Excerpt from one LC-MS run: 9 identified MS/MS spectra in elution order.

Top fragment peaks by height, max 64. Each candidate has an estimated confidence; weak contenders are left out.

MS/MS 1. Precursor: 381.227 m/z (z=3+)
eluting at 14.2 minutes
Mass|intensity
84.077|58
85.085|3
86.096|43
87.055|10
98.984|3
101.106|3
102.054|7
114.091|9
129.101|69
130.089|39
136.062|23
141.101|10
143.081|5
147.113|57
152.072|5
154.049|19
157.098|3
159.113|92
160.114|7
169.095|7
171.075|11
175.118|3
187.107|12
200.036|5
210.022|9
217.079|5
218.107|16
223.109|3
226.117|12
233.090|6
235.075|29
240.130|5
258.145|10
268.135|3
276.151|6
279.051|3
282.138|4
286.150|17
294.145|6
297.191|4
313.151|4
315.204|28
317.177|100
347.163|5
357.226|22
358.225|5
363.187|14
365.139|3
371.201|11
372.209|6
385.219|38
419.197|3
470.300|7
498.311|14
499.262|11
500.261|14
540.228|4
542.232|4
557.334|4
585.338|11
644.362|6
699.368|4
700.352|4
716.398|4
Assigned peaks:
86.096	immonium L/I
87.055	immonium N
101.106	immonium K
102.054	immonium E
129.101	y1-18
130.089	y1-17
147.113	y1
268.135	b2-18
286.150	b2
297.191	y3-18
315.204	y3
357.226	a3
385.219	b3
498.311	b4
557.334	y5
585.338	b5
644.362	y6
699.368	b6
Proposed peptides:
- REVLSNKPAK [99%]
Cleavages seen: 7 of 9

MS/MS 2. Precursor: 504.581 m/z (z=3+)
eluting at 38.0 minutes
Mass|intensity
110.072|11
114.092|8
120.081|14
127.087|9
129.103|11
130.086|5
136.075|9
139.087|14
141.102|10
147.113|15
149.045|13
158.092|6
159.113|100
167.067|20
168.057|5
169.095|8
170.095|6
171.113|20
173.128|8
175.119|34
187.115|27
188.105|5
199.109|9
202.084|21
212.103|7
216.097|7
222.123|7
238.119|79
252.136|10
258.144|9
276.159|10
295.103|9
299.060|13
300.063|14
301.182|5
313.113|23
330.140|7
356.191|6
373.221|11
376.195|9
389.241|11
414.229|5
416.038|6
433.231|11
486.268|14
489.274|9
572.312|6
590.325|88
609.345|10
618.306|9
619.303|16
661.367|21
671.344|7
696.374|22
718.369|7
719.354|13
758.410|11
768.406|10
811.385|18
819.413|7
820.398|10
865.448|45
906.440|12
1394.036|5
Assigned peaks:
110.072	immonium H
129.103	y1-18
130.086	y1-17
147.113	y1
159.113	a2
169.095	b2-18
258.144	y2-18
276.159	y2
330.140	internal-QSN
376.195	y7-17^2
389.241	y3
433.231	y8^2
768.406	y7
865.448	y8
Proposed peptides:
- SVQSNMPANGHLEK [90%]
Cleavages seen: 5 of 13

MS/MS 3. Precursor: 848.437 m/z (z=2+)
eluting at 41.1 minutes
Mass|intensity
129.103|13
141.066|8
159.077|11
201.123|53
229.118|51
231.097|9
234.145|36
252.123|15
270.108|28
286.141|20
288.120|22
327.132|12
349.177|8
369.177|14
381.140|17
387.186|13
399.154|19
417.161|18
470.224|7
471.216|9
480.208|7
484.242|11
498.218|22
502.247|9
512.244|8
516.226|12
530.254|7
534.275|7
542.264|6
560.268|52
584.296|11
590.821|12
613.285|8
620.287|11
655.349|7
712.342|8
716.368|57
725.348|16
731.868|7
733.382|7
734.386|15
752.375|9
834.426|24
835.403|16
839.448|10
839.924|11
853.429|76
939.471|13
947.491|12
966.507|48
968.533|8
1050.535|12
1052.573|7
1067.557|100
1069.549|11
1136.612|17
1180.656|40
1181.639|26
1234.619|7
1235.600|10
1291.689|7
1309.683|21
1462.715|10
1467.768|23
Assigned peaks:
129.103	y1-18
141.066	internal-GT-18
159.077	internal-GT
201.123	a2
229.118	b2
231.097	internal-TE
234.145	y2
270.108	internal-EGT-18
286.141	b3
288.120	internal-EGT
327.132	internal-PND
349.177	y3
369.177	b4-18
387.186	b4
417.161	internal-EGTE
498.218	b5-18
516.226	b5
534.275	y9^2
542.264	y5-18
560.268	y5
590.821	y10^2
655.349	y11^2
712.342	b7-18
716.368	y6
731.868	b13^2
734.386	y13^2
835.403	y7-18
839.924	prec-17^2
853.429	y7
966.507	y8
1050.535	y9-17
1067.557	y9
1136.612	b10
1180.656	y10
1291.689	y11-18
1309.683	y11
1462.715	b13
1467.768	y13
Proposed peptides:
- VEGTEITLHRPNDSK [99%]
Cleavages seen: 11 of 14

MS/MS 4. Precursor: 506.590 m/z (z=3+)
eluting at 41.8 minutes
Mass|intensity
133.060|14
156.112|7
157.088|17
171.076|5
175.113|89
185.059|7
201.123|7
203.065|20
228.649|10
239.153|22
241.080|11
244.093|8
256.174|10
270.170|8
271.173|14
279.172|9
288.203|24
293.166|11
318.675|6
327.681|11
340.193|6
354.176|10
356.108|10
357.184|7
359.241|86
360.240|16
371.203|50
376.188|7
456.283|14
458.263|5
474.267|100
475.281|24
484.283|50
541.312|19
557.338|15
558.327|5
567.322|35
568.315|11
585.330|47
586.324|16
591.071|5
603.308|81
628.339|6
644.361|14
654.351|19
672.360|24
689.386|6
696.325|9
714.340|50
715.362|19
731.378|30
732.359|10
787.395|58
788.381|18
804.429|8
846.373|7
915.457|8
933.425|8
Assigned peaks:
203.065	internal-SD
239.153	b2-17
244.093	internal-DQ
256.174	b2
271.173	y2-17
288.203	y2
293.166	b5^2
327.681	b6-18^2
354.176	b3-17
357.184	y6-18^2
359.241	y3
371.203	b3
474.267	y4
484.283	b4
557.338	a5
567.322	b5-18
568.315	b5-17
585.330	b5
603.308	y5
654.351	b6-18
672.360	b6
714.340	y6-17
731.378	y6
787.395	b7
915.457	b8
933.425	y8
Proposed peptides:
- VRDLTSDQEDAIR [99%]
Cleavages seen: 10 of 12

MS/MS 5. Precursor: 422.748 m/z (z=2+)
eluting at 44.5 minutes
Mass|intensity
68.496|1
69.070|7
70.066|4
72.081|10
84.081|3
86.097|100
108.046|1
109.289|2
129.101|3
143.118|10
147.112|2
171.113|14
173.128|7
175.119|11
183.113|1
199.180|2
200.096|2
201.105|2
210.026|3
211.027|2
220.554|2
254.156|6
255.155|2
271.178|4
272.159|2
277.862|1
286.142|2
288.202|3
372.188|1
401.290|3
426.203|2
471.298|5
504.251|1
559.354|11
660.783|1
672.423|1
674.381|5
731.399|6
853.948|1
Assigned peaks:
86.097	immonium L/I
143.118	a2
171.113	b2
175.119	y1
271.178	y2-17
272.159	internal-GTL
286.142	b3
288.202	y2
401.290	y3
426.203	b5-18
559.354	y5
674.381	y6
731.399	y7
Proposed peptides:
- IGDGTLIR [99%]
Cleavages seen: 6 of 7

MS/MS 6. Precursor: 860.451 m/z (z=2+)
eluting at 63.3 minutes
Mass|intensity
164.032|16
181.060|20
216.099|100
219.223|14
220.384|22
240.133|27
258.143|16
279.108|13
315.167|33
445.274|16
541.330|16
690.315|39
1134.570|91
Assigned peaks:
216.099	b2
258.143	y2-17
315.167	b3
445.274	y4
1134.570	y10
Proposed peptides:
- SQVSALPTFSEQIGQK [90%]
Cleavages seen: 4 of 15

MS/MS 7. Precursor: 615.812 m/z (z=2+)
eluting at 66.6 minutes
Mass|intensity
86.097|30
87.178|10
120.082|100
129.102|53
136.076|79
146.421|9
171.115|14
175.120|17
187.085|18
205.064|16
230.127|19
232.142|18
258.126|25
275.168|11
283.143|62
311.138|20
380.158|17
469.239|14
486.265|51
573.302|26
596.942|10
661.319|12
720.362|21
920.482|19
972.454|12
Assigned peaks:
86.097	immonium L/I
120.082	immonium F
129.102	y1-18
136.076	immonium Y
275.168	y2
283.143	a2
311.138	b2
380.158	b3-18
469.239	y4-17
486.265	y4
573.302	y5
720.362	y6
920.482	y8
Proposed peptides:
- FYSLFSPNQK [99%]
Cleavages seen: 5 of 9

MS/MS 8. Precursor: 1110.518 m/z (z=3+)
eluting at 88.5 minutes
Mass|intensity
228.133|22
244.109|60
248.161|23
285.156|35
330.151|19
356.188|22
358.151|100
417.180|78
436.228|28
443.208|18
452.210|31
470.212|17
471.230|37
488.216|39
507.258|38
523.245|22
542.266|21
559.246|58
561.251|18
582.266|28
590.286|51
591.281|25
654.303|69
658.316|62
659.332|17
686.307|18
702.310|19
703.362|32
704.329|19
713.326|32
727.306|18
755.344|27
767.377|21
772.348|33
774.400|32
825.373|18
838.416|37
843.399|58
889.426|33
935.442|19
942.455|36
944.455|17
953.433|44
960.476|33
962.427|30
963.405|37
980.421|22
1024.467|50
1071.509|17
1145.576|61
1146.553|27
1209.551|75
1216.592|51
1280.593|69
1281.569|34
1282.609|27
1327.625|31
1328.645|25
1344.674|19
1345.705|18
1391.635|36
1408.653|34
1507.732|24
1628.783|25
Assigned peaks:
228.133	internal-NI
244.109	b2
248.161	y2
285.156	internal-AVN
330.151	a3
358.151	b3
436.228	y4
471.230	b4
488.216	internal-PGFDA
507.258	y5
559.246	internal-PGFDAA
582.266	b5-17
654.303	y6
767.377	y7
838.416	y8
935.442	y9-18
953.433	y9
960.476	y10-64
962.427	b8-18
963.405	b8-17
980.421	b8
1024.467	y10
1209.551	y12
1216.592	y13-64
1280.593	y13
1281.569	b11
1391.635	y14-17
1408.653	y14
1507.732	y15
Proposed peptides:
- GWNIQMSYPGFDAAVNAVQAGQADAIM(+15.99)AGMTK [90%]
- GWNIQMSYPGFDAAVNAVQAGQADAIMAGM(+15.99)TK [10%]
Localization is not certain.
Cleavages seen: 17 of 31

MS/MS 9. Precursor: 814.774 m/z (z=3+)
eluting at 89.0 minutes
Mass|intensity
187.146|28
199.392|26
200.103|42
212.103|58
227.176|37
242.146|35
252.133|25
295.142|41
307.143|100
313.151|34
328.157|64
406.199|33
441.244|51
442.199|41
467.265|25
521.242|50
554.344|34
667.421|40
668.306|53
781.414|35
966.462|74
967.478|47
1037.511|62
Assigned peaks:
200.103	b2
212.103	internal-PN
227.176	internal-LL
295.142	internal-PNT-18
307.143	y2
313.151	internal-PNT
328.157	b3
441.244	b4
521.242	y4
667.421	b6
668.306	y5
966.462	y8
1037.511	y9
Proposed peptides:
- AQQLLILAPNTELAGQIFDVC(+57.02)K [90%]
Cleavages seen: 9 of 21

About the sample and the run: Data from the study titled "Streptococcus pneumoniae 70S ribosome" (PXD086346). Sample source (organism): Streptococcus pneumoniae TIGR4. The study checks for ribosomal protein bL27 and its N-terminal processing in purified 70S ribosomes of Streptococcus pneumoniae. Ribosomes from wild-type TIGR4 are compared with those from a TIGR4 mutant lacking the Prp protease, one run each. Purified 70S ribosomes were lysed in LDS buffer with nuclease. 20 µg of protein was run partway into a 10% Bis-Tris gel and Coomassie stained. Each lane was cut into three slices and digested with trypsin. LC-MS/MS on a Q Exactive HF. Conditions of this sample: strain: TIGR4; material: purified 70S ribosome; extract: in-gel trypsin digest, three gel slices. Proteolytic enzyme: trypsin. Data acquired on Q Exactive HF.